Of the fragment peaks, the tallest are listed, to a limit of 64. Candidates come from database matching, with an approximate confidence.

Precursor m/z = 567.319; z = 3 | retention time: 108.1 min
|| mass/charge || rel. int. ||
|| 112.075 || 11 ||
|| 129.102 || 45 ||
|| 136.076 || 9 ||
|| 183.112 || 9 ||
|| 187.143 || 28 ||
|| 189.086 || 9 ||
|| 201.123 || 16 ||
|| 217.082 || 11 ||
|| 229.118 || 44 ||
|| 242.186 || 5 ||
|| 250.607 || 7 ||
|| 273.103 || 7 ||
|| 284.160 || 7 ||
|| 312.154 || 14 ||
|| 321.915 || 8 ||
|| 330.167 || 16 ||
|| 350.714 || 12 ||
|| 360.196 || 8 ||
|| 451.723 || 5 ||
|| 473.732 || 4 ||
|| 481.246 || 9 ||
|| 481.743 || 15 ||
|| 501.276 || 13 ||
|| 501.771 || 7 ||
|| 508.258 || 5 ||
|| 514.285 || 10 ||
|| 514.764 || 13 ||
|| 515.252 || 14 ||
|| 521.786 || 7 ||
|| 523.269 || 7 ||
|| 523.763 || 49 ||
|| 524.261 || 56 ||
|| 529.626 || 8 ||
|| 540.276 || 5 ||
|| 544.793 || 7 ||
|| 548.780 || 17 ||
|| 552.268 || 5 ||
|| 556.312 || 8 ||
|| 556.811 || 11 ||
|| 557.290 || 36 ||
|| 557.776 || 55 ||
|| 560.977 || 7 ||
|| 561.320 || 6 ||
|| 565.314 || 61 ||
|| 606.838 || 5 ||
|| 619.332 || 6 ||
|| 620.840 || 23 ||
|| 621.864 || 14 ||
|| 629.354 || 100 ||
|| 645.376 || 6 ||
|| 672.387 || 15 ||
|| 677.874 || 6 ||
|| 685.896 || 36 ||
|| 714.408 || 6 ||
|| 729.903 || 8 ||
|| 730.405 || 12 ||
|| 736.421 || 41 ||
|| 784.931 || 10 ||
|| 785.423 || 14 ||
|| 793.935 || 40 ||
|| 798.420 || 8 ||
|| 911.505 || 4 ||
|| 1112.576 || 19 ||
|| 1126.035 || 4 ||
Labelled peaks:
* 189.086 = internal-DT-CO
* 201.123 = a2
* 217.082 = internal-DT
* 229.118 = b2
* 242.186 = internal-IK
* 312.154 = b3-H2O
* 330.167 = b3
* 350.714 = y6(2+)
* 360.196 = y3
* 521.786 = y9(2+)
* 529.626 = y14(3+)
* 561.320 = precursor-H2O(3+)
* 565.314 = y10(2+)
* 620.840 = y11-NH3(2+)
* 629.354 = y11(2+)
* 685.896 = y12(2+)
* 736.421 = y13(2+)
* 784.931 = y14-H2O(2+)
* 785.423 = y14-NH3(2+)
* 793.935 = y14(2+)
* 798.420 = y7-NH3
* 911.505 = y8-NH3
* 1112.576 = y10-NH3
Top candidate: LDTIKSNLDRALGRQ (confidence 99%)
Elemental formula: C71H126N24O24
Calculated monoisotopic mass: 1698.9377 Da
Backbone bonds with an ion: 8 of 14
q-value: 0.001
Species: Homo sapiens
Measured neutral mass: 1698.935 Da
Order not fixed by the main ion series: N7-D9, R10-L12, G13-Q15

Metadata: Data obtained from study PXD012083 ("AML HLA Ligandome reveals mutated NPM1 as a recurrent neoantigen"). In terms of species, the sample is from Homo sapiens. The study profiles HLA class I and class II (HLA-DR) ligandomes of primary acute myeloid leukemia tumor samples and two AML cell lines to look for endogenous neoantigens from recurrent shared mutations such as NPM1. Thirteen patient PBMC samples were each measured three times with complementary acquisition methods on an Orbitrap Elite, and the cell lines were measured on a Fusion Lumos. Protease: none. Tandem mass spectra were obtained by HCD.